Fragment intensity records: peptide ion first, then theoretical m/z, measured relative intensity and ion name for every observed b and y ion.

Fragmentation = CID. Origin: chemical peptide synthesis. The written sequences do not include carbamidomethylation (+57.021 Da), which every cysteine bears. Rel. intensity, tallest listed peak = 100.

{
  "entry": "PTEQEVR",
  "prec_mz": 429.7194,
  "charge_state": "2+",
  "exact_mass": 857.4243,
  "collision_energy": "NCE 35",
  "mz": [175.119, 199.108, 274.187, 328.150, 330.669, 381.193, 403.230, 456.209, 531.289, 585.251, 660.331, 684.320, 761.379],
  "ab": [11, 29, 86, 12, 3, 5, 19, 4, 33, 34, 100, 4, 51],
  "assignment": ["y(1)", "b(2)", "y(2)", "b(3)", "y(5)++", "y(6)++", "y(3)", "b(4)", "y(4)", "b(5)", "y(5)", "b(6)", "y(6)"]
}

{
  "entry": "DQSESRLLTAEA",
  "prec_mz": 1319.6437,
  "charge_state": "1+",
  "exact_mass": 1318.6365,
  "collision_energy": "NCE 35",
  "mz": [703.301, 773.452, 816.385, 860.484, 929.469, 989.526, 1030.516, 1076.558, 1101.553, 1204.617, 1230.596],
  "ab": [4, 1, 2, 33, 2, 2, 2, 4, 4, 100, 27],
  "assignment": ["b(6)", "y(7)", "b(7)", "y(8)", "b(8)", "y(9)", "b(9)", "y(10)", "b(10)", "y(11)", "b(11)"]
}

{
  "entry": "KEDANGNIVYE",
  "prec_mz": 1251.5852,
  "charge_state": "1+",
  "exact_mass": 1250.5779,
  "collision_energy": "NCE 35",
  "mz": [444.209, 523.276, 558.252, 615.273, 694.341, 729.316, 808.384, 842.400, 879.421, 941.469, 994.448, 1104.532, 1123.490],
  "ab": [2, 3, 4, 4, 4, 10, 13, 43, 13, 94, 2, 100, 5],
  "assignment": ["b(4)", "y(4)", "b(5)", "b(6)", "y(6)", "b(7)", "y(7)", "b(8)", "y(8)", "b(9)", "y(9)", "b(10)", "y(10)"]
}

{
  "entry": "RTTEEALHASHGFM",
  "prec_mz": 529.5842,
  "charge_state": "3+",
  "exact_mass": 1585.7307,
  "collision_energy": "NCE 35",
  "mz": [244.627, 297.127, 344.667, 354.148, 393.671, 401.209, 450.213, 469.738, 485.732, 488.246, 491.207, 505.257, 548.773, 550.253, 578.239, 617.289, 645.813, 649.276, 688.326, 719.347, 786.335, 801.410, 1009.506],
  "ab": [6, 8, 2, 2, 15, 2, 4, 19, 21, 8, 4, 9, 8, 6, 4, 30, 100, 13, 13, 38, 11, 25, 2],
  "assignment": ["b(4)++", "y(2)", "b(6)++", "y(3)", "y(7)++", "b(7)++", "y(8)++", "b(8)++", "y(9)++", "b(4)", "y(4)", "b(9)++", "b(10)++", "y(10)++", "y(5)", "b(5)", "b(12)++", "y(6)", "b(6)", "b(13)++", "y(7)", "b(7)", "b(9)"]
}

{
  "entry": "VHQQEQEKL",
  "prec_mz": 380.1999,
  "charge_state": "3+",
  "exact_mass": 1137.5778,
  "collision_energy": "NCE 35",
  "mz": [132.102, 237.135, 247.130, 259.153, 260.197, 311.651, 323.674, 365.193, 375.680, 389.239, 440.201, 451.733, 493.252, 504.249, 517.298, 520.262, 622.294, 879.396],
  "ab": [7, 20, 12, 12, 7, 100, 5, 24, 7, 41, 7, 5, 27, 37, 63, 7, 7, 2],
  "assignment": ["y(1)", "b(2)", "b(4)++", "y(4)++", "y(2)", "b(5)++", "y(5)++", "b(3)", "b(6)++", "y(3)", "b(7)++", "y(7)++", "b(4)", "b(8)++", "y(4)", "y(8)++", "b(5)", "b(7)"]
}

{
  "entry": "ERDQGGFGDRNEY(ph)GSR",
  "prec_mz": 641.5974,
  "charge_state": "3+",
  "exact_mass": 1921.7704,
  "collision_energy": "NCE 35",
  "mz": [262.151, 286.151, 319.172, 322.143, 346.126, 395.678, 401.178, 424.188, 481.702, 529.237, 538.711, 559.752, 562.202, 567.222, 586.258, 616.774, 669.267, 681.295, 691.245, 697.778, 761.807, 790.348, 802.810, 805.288, 819.321, 831.321, 847.369, 874.837, 897.371, 961.389, 962.396, 1076.416],
  "ab": [2, 10, 8, 2, 1, 1, 32, 2, 100, 4, 8, 21, 35, 13, 5, 16, 8, 25, 9, 18, 15, 8, 7, 20, 29, 11, 7, 16, 3, 4, 38, 2],
  "assignment": ["y(2)", "b(2)", "y(3)", "b(6)++", "y(5)++", "b(7)++", "b(3)", "b(8)++", "b(9)++", "b(4)", "y(8)++", "b(10)++", "y(4)", "y(9)++", "b(5)", "b(11)++", "y(11)++", "b(12)++", "y(5)", "y(12)++", "y(13)++", "b(7)", "b(13)++", "y(6)", "y(14)++", "b(14)++", "b(8)", "b(15)++", "y(15)++", "y(7)", "b(9)", "y(8)"]
}

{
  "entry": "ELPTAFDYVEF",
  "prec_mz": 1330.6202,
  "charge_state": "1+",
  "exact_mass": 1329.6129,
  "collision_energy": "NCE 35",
  "mz": [512.271, 659.340, 774.367, 819.356, 890.393, 937.430, 991.441, 1036.499, 1088.494, 1165.541],
  "ab": [2, 11, 10, 5, 3, 32, 3, 100, 77, 70],
  "assignment": ["b(5)", "b(6)", "b(7)", "y(6)", "y(7)", "b(8)", "y(8)", "b(9)", "y(9)", "b(10)"]
}

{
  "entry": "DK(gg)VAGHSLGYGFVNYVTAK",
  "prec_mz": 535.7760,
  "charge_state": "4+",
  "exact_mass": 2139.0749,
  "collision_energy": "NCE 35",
  "mz": [218.150, 291.168, 319.198, 327.170, 348.190, 358.172, 361.683, 381.524, 397.724, 400.532, 405.199, 418.266, 449.554, 457.241, 461.741, 471.258, 482.577, 490.251, 519.268, 520.592, 528.278, 561.954, 571.783, 574.946, 581.329, 585.299, 594.977, 600.294, 607.969, 609.811, 641.651, 665.330, 666.353, 673.828, 675.690, 695.372, 709.869, 722.358, 723.362, 778.399, 780.384, 794.441, 809.390, 861.915],
  "ab": [2, 3, 10, 2, 19, 4, 1, 7, 22, 6, 1, 20, 24, 2, 2, 5, 43, 2, 6, 11, 3, 2, 7, 19, 19, 3, 3, 33, 4, 7, 7, 9, 4, 100, 7, 57, 3, 1, 35, 4, 22, 7, 2, 5],
  "assignment": ["y(2)", "y(5)++", "y(3)", "b(9)+++", "y(6)++", "b(2)", "b(6)++", "b(10)+++", "y(7)++", "b(11)+++", "b(7)++", "y(4)", "b(12)+++", "b(3)", "b(8)++", "y(8)++", "b(13)+++", "b(9)++", "y(14)+++", "b(14)+++", "b(4)", "y(16)+++", "b(10)++", "b(15)+++", "y(5)", "b(5)", "y(17)+++", "b(11)++", "b(16)+++", "y(11)++", "b(17)+++", "b(18)+++", "y(12)++", "b(12)++", "y(18)+++", "y(6)", "y(13)++", "b(6)", "b(13)++", "y(14)++", "b(14)++", "y(7)", "b(7)", "b(15)++"]
}

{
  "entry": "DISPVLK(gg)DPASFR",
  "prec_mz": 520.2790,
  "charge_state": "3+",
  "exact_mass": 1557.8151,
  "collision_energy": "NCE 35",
  "mz": [229.118, 289.158, 316.150, 346.672, 409.219, 434.250, 467.741, 480.257, 491.764, 573.817, 575.809, 577.309, 622.343, 625.356, 665.859, 692.336, 982.520],
  "ab": [9, 8, 6, 2, 2, 2, 4, 2, 3, 1, 1, 7, 42, 1, 100, 2, 2],
  "assignment": ["b(2)", "y(5)++", "b(3)", "y(6)++", "y(3)", "b(7)++", "y(7)++", "y(4)", "b(8)++", "y(9)++", "b(10)++", "y(5)", "y(10)++", "b(6)", "y(11)++", "y(6)", "b(8)"]
}

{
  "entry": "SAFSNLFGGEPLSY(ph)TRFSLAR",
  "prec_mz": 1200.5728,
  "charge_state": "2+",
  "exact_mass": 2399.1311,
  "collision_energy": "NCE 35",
  "mz": [359.240, 393.177, 446.272, 593.341, 620.304, 647.321, 695.848, 749.442, 767.372, 788.880, 817.390, 824.394, 850.489, 881.415, 890.925, 947.467, 977.940, 1004.488, 1010.458, 1048.004, 1077.998, 1093.519, 1107.510, 1113.517, 1121.538, 1157.057, 1180.551, 1220.595, 1293.635, 1307.627, 1390.688, 1519.730, 1550.656, 1576.752, 1633.773, 1651.704, 1780.842, 1807.805, 1893.926, 1954.874],
  "ab": [3, 2, 4, 13, 7, 3, 16, 8, 4, 6, 17, 2, 9, 3, 16, 9, 2, 9, 11, 22, 2, 16, 4, 6, 42, 6, 17, 1, 18, 3, 100, 4, 1, 11, 18, 1, 8, 2, 1, 2],
  "assignment": ["y(3)", "b(4)", "y(4)", "y(5)", "b(6)", "y(10)++", "y(11)++", "y(6)", "b(7)", "y(13)++", "y(14)++", "b(8)", "y(7)", "b(9)", "y(15)++", "y(16)++", "b(17)++", "y(17)++", "b(10)", "y(18)++", "b(19)++", "y(8)", "b(11)", "b(20)++", "y(19)++", "y(20)++", "y(9)", "b(12)", "y(10)", "b(13)", "y(11)", "y(12)", "b(14)", "y(13)", "y(14)", "b(15)", "y(15)", "b(16)", "y(16)", "b(17)"]
}

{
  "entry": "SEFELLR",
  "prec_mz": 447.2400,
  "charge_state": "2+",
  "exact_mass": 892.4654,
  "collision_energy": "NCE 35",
  "mz": [175.119, 217.082, 265.668, 288.203, 339.203, 364.150, 401.287, 493.193, 530.330, 606.277, 677.398, 719.361],
  "ab": [3, 43, 4, 7, 12, 7, 10, 4, 18, 3, 100, 3],
  "assignment": ["y(1)", "b(2)", "y(4)++", "y(2)", "y(5)++", "b(3)", "y(3)", "b(4)", "y(4)", "b(5)", "y(5)", "b(6)"]
}